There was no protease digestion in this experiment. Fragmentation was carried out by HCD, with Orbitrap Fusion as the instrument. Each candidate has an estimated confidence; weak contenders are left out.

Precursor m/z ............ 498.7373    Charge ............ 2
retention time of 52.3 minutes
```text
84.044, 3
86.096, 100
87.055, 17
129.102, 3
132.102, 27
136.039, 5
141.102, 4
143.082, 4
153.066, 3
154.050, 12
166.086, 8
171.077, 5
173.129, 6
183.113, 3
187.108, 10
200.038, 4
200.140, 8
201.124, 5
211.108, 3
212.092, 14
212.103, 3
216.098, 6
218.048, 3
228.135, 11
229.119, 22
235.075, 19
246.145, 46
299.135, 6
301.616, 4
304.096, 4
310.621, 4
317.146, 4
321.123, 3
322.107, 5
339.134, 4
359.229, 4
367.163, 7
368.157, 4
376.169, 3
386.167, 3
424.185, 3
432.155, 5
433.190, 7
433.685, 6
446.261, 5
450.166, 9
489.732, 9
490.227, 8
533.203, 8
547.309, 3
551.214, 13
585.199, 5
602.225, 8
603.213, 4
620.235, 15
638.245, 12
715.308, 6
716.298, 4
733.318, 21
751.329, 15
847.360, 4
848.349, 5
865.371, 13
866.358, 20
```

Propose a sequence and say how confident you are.
SM[Oxidation]SQTSINL (high, 99%)

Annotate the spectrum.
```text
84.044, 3 [imm Q-NH3]
86.096, 100 [imm L/I]
87.055, 17 [imm N]
129.102, 3 [unknown]
132.102, 27 [y1]
136.039, 5 [unknown]
141.102, 4 [unknown]
143.082, 4 [unknown]
153.066, 3 [unknown]
154.050, 12 [unknown]
166.086, 8 [unknown]
171.077, 5 [b2-CH4SO]
173.129, 6 [int(SI-CO)]
183.113, 3 [int(SI-H2O)]
187.108, 10 [unknown]
200.038, 4 [unknown]
200.140, 8 [unknown]
201.124, 5 [int(SI)]
211.108, 3 [unknown]
212.092, 14 [unknown]
212.103, 3 [unknown]
216.098, 6 [int(SQ)]
218.048, 3 [unknown]
228.135, 11 [y2-H2O]
229.119, 22 [y2-NH3]
235.075, 19 [b2]
246.145, 46 [y2]
299.135, 6 [int(SQT-H2O)]
301.616, 4 [unknown]
304.096, 4 [b3-H2O]
310.621, 4 [unknown]
317.146, 4 [int(SQT)]
321.123, 3 [unknown]
322.107, 5 [b3]
339.134, 4 [unknown]
359.229, 4 [y3]
367.163, 7 [unknown]
368.157, 4 [unknown]
376.169, 3 [unknown]
386.167, 3 [b4-CH4SO]
424.185, 3 [unknown]
432.155, 5 [b4-H2O]
433.190, 7 [unknown]
433.685, 6 [unknown]
446.261, 5 [y4]
450.166, 9 [b4]
489.732, 9 [p-H2O++]
490.227, 8 [p-NH3++]
533.203, 8 [b5-H2O]
547.309, 3 [y5]
551.214, 13 [b5]
585.199, 5 [unknown]
602.225, 8 [unknown]
603.213, 4 [unknown]
620.235, 15 [b6-H2O]
638.245, 12 [b6]
715.308, 6 [unknown]
716.298, 4 [unknown]
733.318, 21 [b7-H2O]
751.329, 15 [b7]
847.360, 4 [b8-H2O]
848.349, 5 [b8-NH3]
865.371, 13 [b8]
866.358, 20 [unknown]
```